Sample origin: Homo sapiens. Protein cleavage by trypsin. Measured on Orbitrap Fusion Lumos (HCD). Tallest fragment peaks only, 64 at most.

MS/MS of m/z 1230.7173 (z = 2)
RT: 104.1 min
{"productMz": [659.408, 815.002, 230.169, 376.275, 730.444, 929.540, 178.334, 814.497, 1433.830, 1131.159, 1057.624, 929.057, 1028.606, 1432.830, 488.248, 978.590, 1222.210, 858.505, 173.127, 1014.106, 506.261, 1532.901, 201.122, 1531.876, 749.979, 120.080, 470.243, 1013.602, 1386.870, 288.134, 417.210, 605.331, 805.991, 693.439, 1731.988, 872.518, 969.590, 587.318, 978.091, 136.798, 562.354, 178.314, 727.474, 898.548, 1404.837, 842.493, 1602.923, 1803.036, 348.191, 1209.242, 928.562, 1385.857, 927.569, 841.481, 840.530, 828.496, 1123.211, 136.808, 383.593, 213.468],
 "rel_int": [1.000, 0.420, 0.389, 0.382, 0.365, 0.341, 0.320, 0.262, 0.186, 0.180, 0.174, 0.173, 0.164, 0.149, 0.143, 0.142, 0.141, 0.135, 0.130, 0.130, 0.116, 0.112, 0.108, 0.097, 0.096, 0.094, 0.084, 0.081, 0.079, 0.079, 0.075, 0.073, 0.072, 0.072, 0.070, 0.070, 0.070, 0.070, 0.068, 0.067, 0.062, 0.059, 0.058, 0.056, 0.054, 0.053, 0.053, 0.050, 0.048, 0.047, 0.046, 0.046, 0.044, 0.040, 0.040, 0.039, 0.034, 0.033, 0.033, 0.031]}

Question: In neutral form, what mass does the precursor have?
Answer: Applying (m/z − 1.00728) × 2 yields 2459.420 Da.

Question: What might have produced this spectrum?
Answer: SIFSAVLDELK[+229.1629]VAQAPWK[+229.1629] (prob. 0.99)

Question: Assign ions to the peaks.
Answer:
- y3, 659.408
- y10 2+ iso1, 815.002
- whole tag, 230.169
- y1, 376.275
- y4, 730.444
- y6, 929.540
- y10 2+, 814.497
- b11 iso1, 1433.830
- y7, 1028.606
- b11, 1432.830
- b5-H2O, 488.248
- y13 2+ iso1, 978.590
- p-NH3 2+, 1222.210
- y5, 858.505
- a2, 173.127
- y14 2+ iso1, 1014.106
- b5, 506.261
- b2, 201.122
- b12, 1531.876
- y9 2+, 749.979
- imm F, 120.080
- y14 2+, 1013.602
- b4-H2O, 417.210
- b6, 605.331
- y10-NH3 2+, 805.991
- y13-NH3 2+, 969.590
- b6-H2O, 587.318
- y13 2+, 978.091
- y2, 562.354
- a11, 1404.837
- b13, 1602.923
- b3, 348.191
- y12 2+, 928.562
- y8, 1385.857
- y5-NH3, 841.481

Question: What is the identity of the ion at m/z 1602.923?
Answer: mz=1602.923; ion=b13; description=the first 13 residues (SIFSAVLDELKVA), charge 1+

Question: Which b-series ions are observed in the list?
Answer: b2, b3, b5, b6, b11, b12 and b13.